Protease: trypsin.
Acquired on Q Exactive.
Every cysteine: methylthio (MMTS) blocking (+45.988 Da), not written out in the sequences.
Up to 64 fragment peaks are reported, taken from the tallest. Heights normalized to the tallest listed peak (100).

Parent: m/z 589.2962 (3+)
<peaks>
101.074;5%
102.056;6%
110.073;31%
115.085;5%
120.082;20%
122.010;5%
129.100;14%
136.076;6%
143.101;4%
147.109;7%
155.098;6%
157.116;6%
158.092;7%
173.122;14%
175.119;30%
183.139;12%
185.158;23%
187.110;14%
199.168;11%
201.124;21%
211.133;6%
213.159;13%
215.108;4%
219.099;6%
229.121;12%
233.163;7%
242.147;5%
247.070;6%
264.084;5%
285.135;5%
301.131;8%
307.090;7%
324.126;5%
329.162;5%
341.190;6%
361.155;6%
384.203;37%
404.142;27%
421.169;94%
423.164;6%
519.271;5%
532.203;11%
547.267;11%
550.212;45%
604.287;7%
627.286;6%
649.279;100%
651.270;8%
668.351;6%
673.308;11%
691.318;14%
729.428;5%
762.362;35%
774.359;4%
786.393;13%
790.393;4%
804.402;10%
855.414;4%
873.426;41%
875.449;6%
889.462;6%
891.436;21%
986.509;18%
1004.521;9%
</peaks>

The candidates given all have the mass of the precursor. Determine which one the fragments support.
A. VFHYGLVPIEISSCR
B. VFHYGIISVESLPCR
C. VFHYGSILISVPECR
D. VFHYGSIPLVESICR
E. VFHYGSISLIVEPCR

Answer: E (VFHYGSISLIVEPCR). A count of matched b and y ions gives 4 for A, 5 for B, 8 for C, 6 for D and 13 for E.

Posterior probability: 99%
Interpreted peaks: [(102.06, "E immonium"), (110.07, "H immonium"), (120.08, "F immonium"), (136.08, "Y immonium"), (158.09, "y1-NH3+"), (175.12, "y1+"), (201.12, "internal SI"), (213.16, "internal IV"), (229.12, "internal VE"), (285.14, "internal FH"), (301.13, "internal HY"), (307.09, "y2-NH3+"), (384.20, "b3+"), (404.14, "y3-NH3+"), (421.17, "y3+"), (519.27, "a4+"), (532.20, "y4-H2O+"), (547.27, "b4+"), (550.21, "y4+"), (604.29, "b5+"), (649.28, "y5+"), (673.31, "b6-H2O+"), (691.32, "b6+"), (762.36, "y6+"), (786.39, "b7-H2O+"), (804.40, "b7+"), (873.43, "b8-H2O+"), (875.45, "y7+"), (891.44, "b8+"), (986.51, "b9-H2O+"), (1004.52, "b9+")]